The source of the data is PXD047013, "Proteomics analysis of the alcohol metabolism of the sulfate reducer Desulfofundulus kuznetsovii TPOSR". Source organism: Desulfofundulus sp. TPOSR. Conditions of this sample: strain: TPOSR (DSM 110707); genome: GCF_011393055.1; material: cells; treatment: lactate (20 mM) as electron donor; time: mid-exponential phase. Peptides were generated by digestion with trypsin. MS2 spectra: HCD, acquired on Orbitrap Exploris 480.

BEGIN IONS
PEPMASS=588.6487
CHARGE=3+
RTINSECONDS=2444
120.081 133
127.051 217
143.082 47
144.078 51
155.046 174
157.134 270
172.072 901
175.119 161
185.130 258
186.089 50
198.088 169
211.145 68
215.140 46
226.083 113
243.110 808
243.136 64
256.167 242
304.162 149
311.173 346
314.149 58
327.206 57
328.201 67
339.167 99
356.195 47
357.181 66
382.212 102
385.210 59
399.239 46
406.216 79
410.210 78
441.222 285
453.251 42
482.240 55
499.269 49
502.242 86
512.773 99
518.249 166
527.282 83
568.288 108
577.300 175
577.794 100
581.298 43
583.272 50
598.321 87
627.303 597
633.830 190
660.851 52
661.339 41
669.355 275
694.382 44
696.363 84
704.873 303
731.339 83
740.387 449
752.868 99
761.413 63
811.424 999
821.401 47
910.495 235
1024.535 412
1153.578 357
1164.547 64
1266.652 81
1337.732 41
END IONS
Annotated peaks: 143.082 is internal-AA | 144.078 is a(2) | 155.046 is b(2)-NH3 | 157.134 is internal-AL-CO | 172.072 is b(2) | 175.119 is y(1) | 185.130 is internal-AL | 186.089 is internal-NA | 215.140 is internal-LE-CO | 226.083 is b(3)-NH3 | 243.110 is b(3) | 243.136 is internal-LE | 256.167 is internal-ALA | 304.162 is y(2) | 327.206 is internal-ALAA | 328.201 is a(4) | 339.167 is b(4)-NH3 | 356.195 is b(4) | 357.181 is internal-LEN | 385.210 is internal-AALE | 406.216 is y(6)^2 | 441.222 is y(3) | 512.773 is y(8)^2 | 568.288 is y(9)-H2O^2 | 627.303 is y(4) | 633.830 is y(10)^2 | 669.355 is y(11)^2 | 696.363 is y(12)-NH3^2 | 704.873 is y(12)^2 | 761.413 is y(13)^2 | 811.424 is y(6) | 910.495 is y(7) | 1153.578 is y(9)
Candidates, best first:
* GNALAALENVALWHER - near certain
Chemical formula: C78H122N24O23
Calculated monoisotopic mass: 1762.9115 Da
Precursor mass error: +7.3 ppm
Matched intensity: 67%
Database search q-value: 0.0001
Protein: Adenylosuccinate lyase (SAMN02745219_02436, A0A1M6IVM6)
Order not fixed by the main ion series: G1-N2, A11-L12